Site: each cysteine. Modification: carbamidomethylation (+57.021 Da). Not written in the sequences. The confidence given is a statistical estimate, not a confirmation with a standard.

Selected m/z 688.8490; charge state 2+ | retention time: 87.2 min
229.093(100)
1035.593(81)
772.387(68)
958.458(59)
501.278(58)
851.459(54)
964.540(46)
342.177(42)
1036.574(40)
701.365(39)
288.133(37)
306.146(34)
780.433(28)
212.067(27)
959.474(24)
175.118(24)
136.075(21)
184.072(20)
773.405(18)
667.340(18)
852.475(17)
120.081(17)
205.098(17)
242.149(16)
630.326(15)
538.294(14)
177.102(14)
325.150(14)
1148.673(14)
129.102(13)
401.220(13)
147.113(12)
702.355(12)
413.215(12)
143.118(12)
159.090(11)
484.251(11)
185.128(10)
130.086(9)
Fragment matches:
y(1) 175.118
y(5) 501.278
y(6) 630.326
y(7) 701.365
y(8) 772.387
y(9) 958.458
b(2) 205.098
b(3) 306.146
y(5)-NH3 484.251
y(7)-H2O^2 342.177
b(3)-H2O 288.133
b(4)-H2O 401.220
a(2) 177.102
immonium F 120.081
immonium W 159.090
Likeliest peptide: GFTLWAAEPGATR
Certainty: almost certain
Other possibilities: none
Mods: none
Molecular formula: C63H93N17O18
Monoisotopic mass: 1375.6884 Da
Mass error: -3.6 ppm
Backbone bonds with an ion: 8 of 12
Organism: Rattus norvegicus
Neutral mass: 1375.683 Da
Residues the ladder does not order: G1-F2, P9-T12
Likely co-fragmented peptide: NNIALALEVTYR [z=2] - b(2) 229.093, b(4) 413.215, y(5) 667.340, y(7) 851.459, y(10) 1148.673

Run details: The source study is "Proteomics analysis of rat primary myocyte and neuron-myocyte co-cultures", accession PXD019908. Organism of origin: Rattus norvegicus. Protein cleavage by trypsin. Recorded on Q Exactive.